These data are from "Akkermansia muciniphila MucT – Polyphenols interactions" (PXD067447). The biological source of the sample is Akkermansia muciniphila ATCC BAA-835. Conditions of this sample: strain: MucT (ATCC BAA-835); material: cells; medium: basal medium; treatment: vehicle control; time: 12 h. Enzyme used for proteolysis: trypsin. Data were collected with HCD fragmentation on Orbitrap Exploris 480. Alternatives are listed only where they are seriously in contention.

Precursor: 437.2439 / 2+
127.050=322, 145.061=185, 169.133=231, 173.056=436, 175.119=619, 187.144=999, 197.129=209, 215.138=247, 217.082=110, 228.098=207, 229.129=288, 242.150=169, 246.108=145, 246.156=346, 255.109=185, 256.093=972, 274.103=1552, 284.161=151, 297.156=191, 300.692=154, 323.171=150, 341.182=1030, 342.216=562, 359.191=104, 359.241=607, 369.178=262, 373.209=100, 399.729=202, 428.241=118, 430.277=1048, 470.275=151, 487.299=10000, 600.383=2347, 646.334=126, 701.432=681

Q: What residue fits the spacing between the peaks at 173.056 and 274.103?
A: Delta = 101.047; match: threonine (T) (residue mass 101.048).

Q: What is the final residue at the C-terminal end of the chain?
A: It is arginine (R).

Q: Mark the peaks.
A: {"a(2)": 145.06, "b(2)": 173.06, "y(1)": 175.12, "int. TL-CO": 187.14, "int. TL-H2O": 197.13, "int. TL": 215.14, "int. DT": 217.08, "y(2)-NH3": 229.13, "int. LGA": 242.15, "a(3)": 246.11, "y(2)": 246.16, "b(3)-H2O": 256.09, "b(3)": 274.10, "y(6) 2+": 300.69, "y(3)-NH3": 342.22, "y(3)": 359.24, "b(4)-H2O": 369.18, "y(8)-H2O 2+": 399.73, "parent-H2O 2+": 428.24, "y(4)": 430.28, "y(5)-NH3": 470.28, "y(5)": 487.30, "y(6)": 600.38, "y(7)": 701.43}

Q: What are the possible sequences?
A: GDTLGAIAR - 99%

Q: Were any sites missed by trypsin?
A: Missed sites: 0.

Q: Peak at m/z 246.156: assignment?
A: You are looking at y(2) at m/z 246.156, which corresponds to the last 2 residues (AR), charge 1+.